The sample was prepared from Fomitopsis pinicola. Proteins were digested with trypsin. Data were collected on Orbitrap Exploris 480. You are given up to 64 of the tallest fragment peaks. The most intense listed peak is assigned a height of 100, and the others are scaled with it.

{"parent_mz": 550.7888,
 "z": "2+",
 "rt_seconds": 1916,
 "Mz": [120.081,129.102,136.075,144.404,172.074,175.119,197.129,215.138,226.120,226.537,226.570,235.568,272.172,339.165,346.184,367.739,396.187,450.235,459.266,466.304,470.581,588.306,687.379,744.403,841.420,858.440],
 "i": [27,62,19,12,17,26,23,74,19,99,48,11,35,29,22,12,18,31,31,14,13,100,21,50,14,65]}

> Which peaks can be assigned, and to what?
m/z 175.119: y1+
m/z 346.184: y3+
m/z 459.266: y4+
m/z 588.306: y5+
m/z 687.379: y6+
m/z 744.403: y7+
m/z 858.440: y8+
m/z 841.420: y8-NH3+
m/z 339.165: b3-H2O+
m/z 396.187: b4-H2O+
m/z 215.138: a2+

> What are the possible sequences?
ELNGVELNGR [almost certain]